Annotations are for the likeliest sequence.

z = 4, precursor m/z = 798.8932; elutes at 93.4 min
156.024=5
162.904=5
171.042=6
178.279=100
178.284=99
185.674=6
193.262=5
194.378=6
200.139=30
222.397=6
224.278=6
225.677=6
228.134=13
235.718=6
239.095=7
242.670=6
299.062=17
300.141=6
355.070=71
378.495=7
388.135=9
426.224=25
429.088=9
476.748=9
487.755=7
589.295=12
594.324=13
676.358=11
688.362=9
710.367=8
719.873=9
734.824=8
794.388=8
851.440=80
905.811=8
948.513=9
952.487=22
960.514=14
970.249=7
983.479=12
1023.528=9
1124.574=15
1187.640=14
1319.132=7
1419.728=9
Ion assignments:
- y7, 851.440
- y7(2+), 426.224
- y8, 952.487
- y8(2+), 476.748
- y9, 1023.528
- y10, 1124.574
- b2, 228.134
- b11, 1187.640
- b11(2+), 594.324
- b13-H2O, 1419.728
- b13-H2O(2+), 710.367
- a2, 200.139
- precursor-H2O(4+), 794.388
- int EEE, 388.135
Best match: NIPVHILAEAEYSIEEEMTATPADFFVR (confidence 60%)

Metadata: Biological source: Bacillus subtilis subsp. subtilis str. 168. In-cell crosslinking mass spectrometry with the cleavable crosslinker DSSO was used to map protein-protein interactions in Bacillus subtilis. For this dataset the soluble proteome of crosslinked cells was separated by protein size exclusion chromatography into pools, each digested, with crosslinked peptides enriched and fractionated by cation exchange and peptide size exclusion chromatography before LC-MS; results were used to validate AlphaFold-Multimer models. Experimental condition: strain: 168; material: cells, soluble proteome; treatment: in-cell crosslinking with DSSO; extract: crosslinked peptides enriched by cation exchange and size exclusion chromatography. Digestion enzyme: trypsin. Acquisition was done on Orbitrap Fusion Lumos.